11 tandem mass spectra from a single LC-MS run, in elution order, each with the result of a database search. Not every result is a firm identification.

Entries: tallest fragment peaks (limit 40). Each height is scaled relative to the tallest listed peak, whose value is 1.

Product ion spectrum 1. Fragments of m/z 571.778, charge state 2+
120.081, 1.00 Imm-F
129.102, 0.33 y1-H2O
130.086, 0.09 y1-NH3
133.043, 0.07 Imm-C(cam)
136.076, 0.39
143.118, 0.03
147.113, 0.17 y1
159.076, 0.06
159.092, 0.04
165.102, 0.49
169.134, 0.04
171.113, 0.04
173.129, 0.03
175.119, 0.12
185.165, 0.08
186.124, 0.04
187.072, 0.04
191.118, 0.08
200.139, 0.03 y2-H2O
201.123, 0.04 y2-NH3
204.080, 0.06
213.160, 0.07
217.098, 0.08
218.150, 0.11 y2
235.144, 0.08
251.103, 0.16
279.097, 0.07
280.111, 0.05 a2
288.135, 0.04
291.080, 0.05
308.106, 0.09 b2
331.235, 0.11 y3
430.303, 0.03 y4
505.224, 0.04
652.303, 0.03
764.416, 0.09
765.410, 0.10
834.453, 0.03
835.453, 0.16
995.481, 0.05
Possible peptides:
- FC(cam)ASDEVLAK picked at isotope +3 | 0.99
PTMs: carbamidomethylation on C2 | Share of listed intensity explained: 45% | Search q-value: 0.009

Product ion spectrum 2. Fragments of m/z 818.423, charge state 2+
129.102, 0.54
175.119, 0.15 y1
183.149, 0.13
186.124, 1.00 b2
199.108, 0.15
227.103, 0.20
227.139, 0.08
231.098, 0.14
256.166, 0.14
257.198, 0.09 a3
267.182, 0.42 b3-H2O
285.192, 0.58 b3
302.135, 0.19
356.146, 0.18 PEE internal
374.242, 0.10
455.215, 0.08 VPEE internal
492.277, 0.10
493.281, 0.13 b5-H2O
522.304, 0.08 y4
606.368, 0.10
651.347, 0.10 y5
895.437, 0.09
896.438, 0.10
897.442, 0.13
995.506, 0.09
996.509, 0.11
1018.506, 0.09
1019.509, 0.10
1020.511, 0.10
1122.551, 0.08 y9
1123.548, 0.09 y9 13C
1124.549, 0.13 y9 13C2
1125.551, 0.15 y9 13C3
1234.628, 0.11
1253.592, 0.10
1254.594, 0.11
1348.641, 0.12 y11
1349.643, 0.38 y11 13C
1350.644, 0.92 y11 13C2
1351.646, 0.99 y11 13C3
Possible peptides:
- GKVPEEVNEELAYR picked at isotope +3 | 0.85
PTMs: none | Share of listed intensity explained: 65% | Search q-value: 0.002

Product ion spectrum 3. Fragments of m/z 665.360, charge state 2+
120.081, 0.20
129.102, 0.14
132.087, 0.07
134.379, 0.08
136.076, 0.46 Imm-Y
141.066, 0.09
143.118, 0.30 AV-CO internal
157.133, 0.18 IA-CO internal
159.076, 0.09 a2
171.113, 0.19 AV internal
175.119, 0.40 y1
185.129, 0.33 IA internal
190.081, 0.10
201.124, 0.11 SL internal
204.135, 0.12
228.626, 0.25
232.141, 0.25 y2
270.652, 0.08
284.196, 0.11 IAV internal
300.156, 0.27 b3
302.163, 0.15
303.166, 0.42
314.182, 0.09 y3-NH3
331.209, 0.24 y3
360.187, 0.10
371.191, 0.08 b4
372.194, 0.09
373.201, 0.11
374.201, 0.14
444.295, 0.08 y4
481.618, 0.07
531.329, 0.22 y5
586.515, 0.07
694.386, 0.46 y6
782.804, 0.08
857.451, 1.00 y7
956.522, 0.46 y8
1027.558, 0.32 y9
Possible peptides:
- ADIAVYYSLVGR picked at isotope +3 | 0.99
PTMs: none | Share of listed intensity explained: 70% | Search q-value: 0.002

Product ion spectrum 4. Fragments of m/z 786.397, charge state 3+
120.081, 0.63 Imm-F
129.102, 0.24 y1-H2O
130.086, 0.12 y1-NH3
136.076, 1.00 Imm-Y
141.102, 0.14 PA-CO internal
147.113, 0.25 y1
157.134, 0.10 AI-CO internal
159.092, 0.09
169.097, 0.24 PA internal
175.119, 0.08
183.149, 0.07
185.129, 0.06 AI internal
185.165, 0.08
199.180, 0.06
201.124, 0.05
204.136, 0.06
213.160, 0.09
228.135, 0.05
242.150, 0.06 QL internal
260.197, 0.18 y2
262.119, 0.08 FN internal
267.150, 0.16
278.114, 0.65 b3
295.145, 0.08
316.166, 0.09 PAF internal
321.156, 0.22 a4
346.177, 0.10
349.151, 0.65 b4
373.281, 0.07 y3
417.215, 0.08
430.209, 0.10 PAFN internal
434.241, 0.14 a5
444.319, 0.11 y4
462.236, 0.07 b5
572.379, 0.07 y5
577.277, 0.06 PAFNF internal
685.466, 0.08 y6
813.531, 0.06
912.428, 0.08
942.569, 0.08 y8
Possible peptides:
- GGYAIPAFNFNNM(ox)EQLQAIIK picked at isotope +2 | 0.55
- GGYAIPAFN(deam)FNNM(ox)EQLQAIIK picked at isotope +1 | 0.15
- GGYAIPAFNFN(deam)NM(ox)EQLQAIIK picked at isotope +1 | 0.15
- GGYAIPAFNFNN(deam)M(ox)EQLQAIIK picked at isotope +1 | 0.10

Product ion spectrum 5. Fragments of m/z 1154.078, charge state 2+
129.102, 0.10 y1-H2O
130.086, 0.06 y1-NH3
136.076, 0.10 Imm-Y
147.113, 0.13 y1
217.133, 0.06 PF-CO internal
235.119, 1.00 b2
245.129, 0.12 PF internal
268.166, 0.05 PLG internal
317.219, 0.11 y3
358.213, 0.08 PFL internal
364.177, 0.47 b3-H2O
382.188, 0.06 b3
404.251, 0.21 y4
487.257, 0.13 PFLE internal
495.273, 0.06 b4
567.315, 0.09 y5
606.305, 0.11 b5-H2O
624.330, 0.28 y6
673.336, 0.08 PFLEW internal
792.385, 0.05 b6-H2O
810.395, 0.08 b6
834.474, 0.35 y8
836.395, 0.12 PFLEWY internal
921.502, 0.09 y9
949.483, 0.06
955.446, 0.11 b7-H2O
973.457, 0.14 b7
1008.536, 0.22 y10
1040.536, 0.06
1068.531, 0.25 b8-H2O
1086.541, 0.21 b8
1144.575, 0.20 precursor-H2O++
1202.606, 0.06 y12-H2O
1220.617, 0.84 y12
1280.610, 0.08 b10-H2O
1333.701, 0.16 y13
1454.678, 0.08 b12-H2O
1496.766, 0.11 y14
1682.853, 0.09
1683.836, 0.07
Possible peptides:
- HPFLEWYIPDSSPLGYSGLK picked at isotope +1 | 0.99
PTMs: none | Share of listed intensity explained: 96% | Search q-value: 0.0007

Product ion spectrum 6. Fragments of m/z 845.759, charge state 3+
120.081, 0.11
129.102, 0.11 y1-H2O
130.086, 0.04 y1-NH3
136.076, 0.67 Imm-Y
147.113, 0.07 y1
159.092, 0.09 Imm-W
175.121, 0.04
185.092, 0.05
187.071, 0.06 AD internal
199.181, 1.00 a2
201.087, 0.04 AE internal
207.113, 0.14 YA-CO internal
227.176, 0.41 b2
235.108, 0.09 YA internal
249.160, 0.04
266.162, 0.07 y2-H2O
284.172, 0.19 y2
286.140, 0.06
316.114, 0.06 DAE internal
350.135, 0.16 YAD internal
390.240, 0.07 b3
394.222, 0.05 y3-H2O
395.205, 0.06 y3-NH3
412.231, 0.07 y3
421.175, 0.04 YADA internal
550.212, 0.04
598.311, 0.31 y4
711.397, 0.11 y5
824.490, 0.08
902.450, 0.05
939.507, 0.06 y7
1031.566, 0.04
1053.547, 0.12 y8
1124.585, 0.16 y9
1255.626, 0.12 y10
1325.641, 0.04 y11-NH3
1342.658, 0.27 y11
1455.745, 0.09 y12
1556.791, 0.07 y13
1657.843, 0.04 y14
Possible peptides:
- LIYADAETTTLSMANDLIWQHK picked at isotope +1 | 0.99
PTMs: none | Share of listed intensity explained: 90% | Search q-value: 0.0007

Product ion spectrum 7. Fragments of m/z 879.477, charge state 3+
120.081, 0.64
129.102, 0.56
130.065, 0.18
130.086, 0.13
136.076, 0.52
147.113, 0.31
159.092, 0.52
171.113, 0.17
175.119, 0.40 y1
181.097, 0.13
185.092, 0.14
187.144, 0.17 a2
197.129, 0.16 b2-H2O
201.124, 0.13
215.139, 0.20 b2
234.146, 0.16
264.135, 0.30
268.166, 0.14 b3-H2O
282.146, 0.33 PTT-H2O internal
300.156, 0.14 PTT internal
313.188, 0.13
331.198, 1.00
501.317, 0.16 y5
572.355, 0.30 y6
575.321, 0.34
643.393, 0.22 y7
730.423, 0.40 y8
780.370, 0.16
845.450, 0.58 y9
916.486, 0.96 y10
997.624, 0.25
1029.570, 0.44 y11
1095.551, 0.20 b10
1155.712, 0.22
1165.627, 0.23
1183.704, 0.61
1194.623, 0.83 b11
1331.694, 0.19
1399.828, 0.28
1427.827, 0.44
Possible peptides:
- LTALEMLHEGVPTTLIADSAAAAAIR picked at isotope +1 | 0.90
PTMs: none | Share of listed intensity explained: 42% | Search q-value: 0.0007

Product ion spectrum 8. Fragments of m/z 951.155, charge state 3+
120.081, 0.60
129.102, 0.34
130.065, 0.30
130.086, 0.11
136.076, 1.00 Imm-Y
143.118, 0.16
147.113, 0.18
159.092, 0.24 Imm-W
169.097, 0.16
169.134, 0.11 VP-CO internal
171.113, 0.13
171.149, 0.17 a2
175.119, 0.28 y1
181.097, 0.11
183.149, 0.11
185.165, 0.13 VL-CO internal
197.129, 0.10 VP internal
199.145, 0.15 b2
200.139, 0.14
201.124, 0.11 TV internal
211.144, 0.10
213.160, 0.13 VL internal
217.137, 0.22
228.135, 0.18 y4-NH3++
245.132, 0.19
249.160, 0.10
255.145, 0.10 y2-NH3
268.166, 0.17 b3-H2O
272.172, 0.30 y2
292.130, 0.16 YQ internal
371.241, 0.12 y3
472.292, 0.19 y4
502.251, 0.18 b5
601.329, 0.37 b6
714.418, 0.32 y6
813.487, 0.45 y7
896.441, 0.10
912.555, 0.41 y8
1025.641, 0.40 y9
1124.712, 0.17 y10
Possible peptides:
- VVSTDVMQN(deam)GDWTYQVLVVLETVPR picked at isotope +2 | 0.75

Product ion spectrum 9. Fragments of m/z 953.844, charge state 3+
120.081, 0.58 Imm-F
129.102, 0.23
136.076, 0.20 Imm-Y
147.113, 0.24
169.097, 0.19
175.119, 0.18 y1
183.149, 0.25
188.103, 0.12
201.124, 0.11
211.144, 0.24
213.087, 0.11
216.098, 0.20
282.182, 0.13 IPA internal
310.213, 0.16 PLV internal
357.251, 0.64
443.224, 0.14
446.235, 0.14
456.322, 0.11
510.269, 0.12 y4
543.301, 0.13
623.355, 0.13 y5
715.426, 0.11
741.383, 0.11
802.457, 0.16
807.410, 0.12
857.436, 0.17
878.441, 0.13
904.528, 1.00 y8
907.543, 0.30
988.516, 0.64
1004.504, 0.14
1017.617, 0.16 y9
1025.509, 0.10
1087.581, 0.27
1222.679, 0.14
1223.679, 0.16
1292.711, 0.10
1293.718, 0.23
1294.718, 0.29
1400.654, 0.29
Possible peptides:
- DNPLVIGLGEGENFIASDIPAIIAYTR picked at isotope +1 | 0.55

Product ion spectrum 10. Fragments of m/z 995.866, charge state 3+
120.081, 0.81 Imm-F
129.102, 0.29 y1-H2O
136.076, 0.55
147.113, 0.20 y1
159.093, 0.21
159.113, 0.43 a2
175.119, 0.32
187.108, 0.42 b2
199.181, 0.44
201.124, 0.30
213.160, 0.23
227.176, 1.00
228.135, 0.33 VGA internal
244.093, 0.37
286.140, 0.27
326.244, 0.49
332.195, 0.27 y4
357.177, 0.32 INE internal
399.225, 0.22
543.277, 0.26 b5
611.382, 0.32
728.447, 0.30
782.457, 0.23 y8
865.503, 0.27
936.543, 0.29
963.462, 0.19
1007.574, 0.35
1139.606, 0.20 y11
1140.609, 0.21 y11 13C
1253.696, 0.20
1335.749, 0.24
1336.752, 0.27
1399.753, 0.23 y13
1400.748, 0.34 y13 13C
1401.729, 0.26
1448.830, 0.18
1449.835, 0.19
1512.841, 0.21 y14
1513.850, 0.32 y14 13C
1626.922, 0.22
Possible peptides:
- SVINEVTQSDGNIILFIDEIHTLVGAGK picked at isotope +3 | 0.85
PTMs: none | Share of listed intensity explained: 40% | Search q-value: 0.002

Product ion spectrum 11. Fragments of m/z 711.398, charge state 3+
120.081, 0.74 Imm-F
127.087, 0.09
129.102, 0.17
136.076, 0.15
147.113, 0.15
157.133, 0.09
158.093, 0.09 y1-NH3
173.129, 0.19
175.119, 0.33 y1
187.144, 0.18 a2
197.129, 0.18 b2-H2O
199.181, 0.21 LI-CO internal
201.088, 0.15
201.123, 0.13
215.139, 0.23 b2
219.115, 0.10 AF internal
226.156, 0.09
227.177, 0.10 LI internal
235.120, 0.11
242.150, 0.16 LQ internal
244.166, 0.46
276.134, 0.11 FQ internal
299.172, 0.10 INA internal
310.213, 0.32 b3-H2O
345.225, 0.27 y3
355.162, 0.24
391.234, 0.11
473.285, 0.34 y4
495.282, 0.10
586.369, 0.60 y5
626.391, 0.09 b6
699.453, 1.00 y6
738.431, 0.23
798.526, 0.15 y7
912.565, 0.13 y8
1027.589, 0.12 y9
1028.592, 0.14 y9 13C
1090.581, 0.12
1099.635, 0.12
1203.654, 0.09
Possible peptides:
- LTLINAFQMADNVLLQGIR picked at isotope +2 | 0.99
PTMs: none | Share of listed intensity explained: 67% | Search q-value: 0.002

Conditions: The digestion used trypsin. MS instrument: Q Exactive HF | fragmentation: HCD.